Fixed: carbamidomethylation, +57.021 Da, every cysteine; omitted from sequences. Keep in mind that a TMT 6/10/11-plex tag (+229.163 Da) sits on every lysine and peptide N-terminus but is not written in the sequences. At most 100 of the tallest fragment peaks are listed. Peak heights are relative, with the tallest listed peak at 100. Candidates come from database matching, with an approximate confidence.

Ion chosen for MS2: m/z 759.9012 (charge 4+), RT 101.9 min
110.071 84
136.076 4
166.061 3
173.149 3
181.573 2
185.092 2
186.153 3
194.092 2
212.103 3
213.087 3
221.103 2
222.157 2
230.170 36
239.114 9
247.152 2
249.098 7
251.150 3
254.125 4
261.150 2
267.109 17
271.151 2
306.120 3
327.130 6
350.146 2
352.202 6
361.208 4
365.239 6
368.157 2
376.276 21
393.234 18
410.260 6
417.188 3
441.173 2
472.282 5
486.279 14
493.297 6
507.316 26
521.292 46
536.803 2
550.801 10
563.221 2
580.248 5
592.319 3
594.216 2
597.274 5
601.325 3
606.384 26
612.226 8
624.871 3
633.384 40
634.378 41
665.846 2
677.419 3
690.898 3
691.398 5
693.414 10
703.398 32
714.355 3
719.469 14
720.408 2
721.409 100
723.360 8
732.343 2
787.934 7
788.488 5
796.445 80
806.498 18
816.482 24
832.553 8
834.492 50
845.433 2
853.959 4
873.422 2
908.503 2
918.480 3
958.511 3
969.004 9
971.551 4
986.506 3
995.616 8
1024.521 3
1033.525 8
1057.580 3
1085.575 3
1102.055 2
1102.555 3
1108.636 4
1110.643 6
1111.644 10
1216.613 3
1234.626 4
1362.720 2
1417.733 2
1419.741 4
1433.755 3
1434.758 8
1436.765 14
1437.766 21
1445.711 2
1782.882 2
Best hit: YQLSIHETEDPNDNRYLLVMK (confidence 0.99)
Molecular formula: C129[13C]8H216N32[15N]2O41S
Precursor mass error: -1.2 ppm
Matched intensity: 82%
Backbone bonds with an ion: 18 of 20
Protein: Sodium/potassium-transporting ATPase subunit alpha-3 (Atp1a3, Q6PIC6)
Protein positions: 478-498
Taxon: Mus musculus
Measured neutral mass: 3035.576 Da
Explained peaks:
376.276  y1
507.316  y2
606.384  y3
719.469  y4
832.553  y5
995.616  y6
633.384  y8²⁺
690.898  y9²⁺
796.445  y11²⁺
853.959  y12²⁺
918.480  y13²⁺
969.004  y14²⁺
1033.525  y15²⁺
1102.055  y16²⁺
393.234  b1
521.292  b2
634.378  b3
721.409  b4
834.492  b5
971.551  b6
486.279  b6²⁺
550.801  b7²⁺
601.325  b8²⁺
665.846  b9²⁺
1445.711  b10
723.360  b10²⁺
624.871  y8-NH3²⁺
787.934  y11-NH3²⁺
1024.521  y15-H2O²⁺
703.398  b4-H2O
816.482  b5-H2O
592.319  b8-H2O²⁺
714.355  b10-H2O²⁺
365.239  a1
493.297  a2
693.414  a4
806.498  a5
185.092  int DP-CO
212.103  int PN
213.087  int DP
239.114  int HE-CO
249.098  int HE-H2O
251.150  int IH
267.109  int HE
271.151  int NR
327.130  int DPN
350.146  int HET-H2O
368.157  int HET
441.173  int PNDN
597.274  int PNDNR
110.071  imm(H)
136.076  imm(Y)
230.170  whole tag
1102.555  y16²⁺ isotope

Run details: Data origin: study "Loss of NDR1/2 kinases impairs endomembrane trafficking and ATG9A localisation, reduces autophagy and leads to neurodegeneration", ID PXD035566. Species sampled: Mus musculus. Enzyme used for proteolysis: trypsin. Fragmentation by HCD; spectra measured on Orbitrap Eclipse.